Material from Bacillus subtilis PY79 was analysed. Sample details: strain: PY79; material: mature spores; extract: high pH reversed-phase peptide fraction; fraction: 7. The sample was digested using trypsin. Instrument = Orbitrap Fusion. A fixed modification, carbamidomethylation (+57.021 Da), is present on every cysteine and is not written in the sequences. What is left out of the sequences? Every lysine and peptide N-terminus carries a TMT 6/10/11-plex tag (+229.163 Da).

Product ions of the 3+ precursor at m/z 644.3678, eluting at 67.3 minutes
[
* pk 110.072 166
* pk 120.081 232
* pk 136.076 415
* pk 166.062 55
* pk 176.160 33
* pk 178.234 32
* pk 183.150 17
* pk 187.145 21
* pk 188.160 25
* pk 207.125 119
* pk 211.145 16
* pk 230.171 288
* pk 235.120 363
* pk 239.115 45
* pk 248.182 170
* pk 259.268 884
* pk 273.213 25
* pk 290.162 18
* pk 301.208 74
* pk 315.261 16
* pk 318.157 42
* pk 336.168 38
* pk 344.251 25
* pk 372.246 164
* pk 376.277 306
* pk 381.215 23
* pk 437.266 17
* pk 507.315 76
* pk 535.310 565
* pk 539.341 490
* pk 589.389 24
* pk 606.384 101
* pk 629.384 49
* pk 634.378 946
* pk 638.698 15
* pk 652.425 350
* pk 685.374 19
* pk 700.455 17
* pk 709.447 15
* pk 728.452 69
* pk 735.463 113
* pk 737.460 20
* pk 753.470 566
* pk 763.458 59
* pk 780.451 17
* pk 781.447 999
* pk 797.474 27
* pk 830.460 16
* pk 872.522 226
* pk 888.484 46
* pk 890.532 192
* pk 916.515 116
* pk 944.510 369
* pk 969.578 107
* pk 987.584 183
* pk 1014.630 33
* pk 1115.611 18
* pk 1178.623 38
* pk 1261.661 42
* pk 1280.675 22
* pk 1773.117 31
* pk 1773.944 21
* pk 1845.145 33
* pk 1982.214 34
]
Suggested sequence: AAYVFYPHTIYK 99%
Mods: only the fixed ones
Backbone bonds with an ion: 11 of 11
Source protein: Ribonucleoside-diphosphate reductase subunit alpha (nrdE, P50620)
Position in protein: 297-308
Taxon: Bacillus subtilis
Assigned peaks:
[
* pk 110.072 166 (Imm-H)
* pk 120.081 232 (Imm-F)
* pk 136.076 415 (Imm-Y)
* pk 166.062 55 (unknown)
* pk 176.160 33 (unknown)
* pk 178.234 32 (unknown)
* pk 183.150 17 (unknown)
* pk 187.145 21 (unknown)
* pk 188.160 25 (unknown)
* pk 207.125 119 (int(PH-28))
* pk 211.145 16 (unknown)
* pk 230.171 288 (intact tag)
* pk 235.120 363 (int(PH))
* pk 239.115 45 (int(HT))
* pk 248.182 170 (unknown)
* pk 259.268 884 (unknown)
* pk 273.213 25 (a1)
* pk 290.162 18 (unknown)
* pk 301.208 74 (b1)
* pk 315.261 16 (unknown)
* pk 318.157 42 (int(PHT-18))
* pk 336.168 38 (int(PHT))
* pk 344.251 25 (a2)
* pk 372.246 164 (b2)
* pk 376.277 306 (y1)
* pk 381.215 23 (unknown)
* pk 437.266 17 (unknown)
* pk 507.315 76 (a3)
* pk 535.310 565 (b3)
* pk 539.341 490 (y2)
* pk 589.389 24 (unknown)
* pk 606.384 101 (a4)
* pk 629.384 49 (unknown)
* pk 634.378 946 (b4)
* pk 638.698 15 (p-17^3)
* pk 652.425 350 (y3)
* pk 685.374 19 (unknown)
* pk 700.455 17 (unknown)
* pk 709.447 15 (unknown)
* pk 728.452 69 (unknown)
* pk 735.463 113 (y4-18)
* pk 737.460 20 (unknown)
* pk 753.470 566 (y4)
* pk 763.458 59 (unknown)
* pk 780.451 17 (unknown)
* pk 781.447 999 (b5)
* pk 797.474 27 (unknown)
* pk 830.460 16 (unknown)
* pk 872.522 226 (y5-18)
* pk 888.484 46 (unknown)
* pk 890.532 192 (y5)
* pk 916.515 116 (a6)
* pk 944.510 369 (b6)
* pk 969.578 107 (y6-18)
* pk 987.584 183 (y6)
* pk 1014.630 33 (unknown)
* pk 1115.611 18 (unknown)
* pk 1178.623 38 (b8)
* pk 1261.661 42 (b9-18)
* pk 1280.675 22 (unknown)
* pk 1773.117 31 (unknown)
* pk 1773.944 21 (unknown)
* pk 1845.145 33 (unknown)
* pk 1982.214 34 (unknown)
]